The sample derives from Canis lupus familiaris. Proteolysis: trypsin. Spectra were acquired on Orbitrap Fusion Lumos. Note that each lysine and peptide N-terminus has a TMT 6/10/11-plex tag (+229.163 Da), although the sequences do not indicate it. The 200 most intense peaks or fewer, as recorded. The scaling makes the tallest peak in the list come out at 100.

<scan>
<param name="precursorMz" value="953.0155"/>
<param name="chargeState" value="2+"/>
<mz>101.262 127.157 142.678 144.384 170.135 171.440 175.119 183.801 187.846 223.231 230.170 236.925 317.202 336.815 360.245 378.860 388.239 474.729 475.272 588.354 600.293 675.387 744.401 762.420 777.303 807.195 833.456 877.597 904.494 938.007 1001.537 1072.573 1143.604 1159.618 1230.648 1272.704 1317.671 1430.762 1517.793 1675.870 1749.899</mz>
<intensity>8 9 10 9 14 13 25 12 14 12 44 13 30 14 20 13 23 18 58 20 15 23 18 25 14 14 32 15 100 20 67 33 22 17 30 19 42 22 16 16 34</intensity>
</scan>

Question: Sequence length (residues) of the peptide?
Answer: Residue count: 17.

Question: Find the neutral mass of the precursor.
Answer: By the relation M = (m/z − 1.00728) × 2, M is 1904.016 Da.

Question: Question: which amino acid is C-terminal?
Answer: It is arginine (R).

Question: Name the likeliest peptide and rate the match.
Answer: SASLSSAAPTGLTTQQR [confident, 99%]

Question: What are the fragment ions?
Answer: 175.119 is y1, 230.170 is tag ion, 317.202 is b1, 360.245 is a2, 388.239 is b2, 475.272 is b3, 588.354 is b4, 675.387 is b5, 762.420 is b6, 833.456 is b7, 904.494 is b8, 1001.537 is b9, 1072.573 is y10, 1143.604 is y11, 1159.618 is b11, 1230.648 is y12, 1272.704 is b12, 1317.671 is y13, 1430.762 is y14, 1517.793 is y15

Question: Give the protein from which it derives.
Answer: Baculoviral IAP repeat containing 6 (BIRC6, A0A8C0ST79), residues 3769 to 3785.

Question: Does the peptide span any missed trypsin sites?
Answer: Count: 0.

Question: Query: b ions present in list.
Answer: b1, b2, b3, b4, b5, b6, b7, b8, b9, b11 and b12.

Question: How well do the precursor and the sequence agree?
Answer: Expected m/z 953.0156; deviation -0.1 ppm.